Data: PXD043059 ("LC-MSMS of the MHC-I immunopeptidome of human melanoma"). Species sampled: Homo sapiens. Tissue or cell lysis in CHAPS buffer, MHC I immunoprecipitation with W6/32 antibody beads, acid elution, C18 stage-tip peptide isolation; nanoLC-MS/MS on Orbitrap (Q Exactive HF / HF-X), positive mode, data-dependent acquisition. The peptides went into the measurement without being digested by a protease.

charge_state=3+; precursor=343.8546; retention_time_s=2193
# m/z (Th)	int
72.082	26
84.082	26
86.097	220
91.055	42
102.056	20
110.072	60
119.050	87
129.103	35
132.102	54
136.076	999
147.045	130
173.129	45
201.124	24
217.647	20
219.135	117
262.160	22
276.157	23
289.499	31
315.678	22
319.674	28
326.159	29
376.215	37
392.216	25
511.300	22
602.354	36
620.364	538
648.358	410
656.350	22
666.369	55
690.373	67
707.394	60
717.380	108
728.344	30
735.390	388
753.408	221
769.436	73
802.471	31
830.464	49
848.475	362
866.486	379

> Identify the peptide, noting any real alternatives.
{"YPLRGSHSL": "confident, 99%"}

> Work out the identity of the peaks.
m/z 132.102: y1
m/z 219.135: y2
m/z 656.350: y6
m/z 769.436: y7
m/z 866.486: y8
m/z 289.499: y8^3
m/z 201.124: y2-H2O
m/z 319.674: y6-H2O^2
m/z 376.215: y7-H2O^2
m/z 848.475: y8-H2O
m/z 511.300: internal PLRGS
m/z 648.358: internal PLRGSH
m/z 86.097: imm. L/I
m/z 110.072: imm. H
m/z 136.076: imm. Y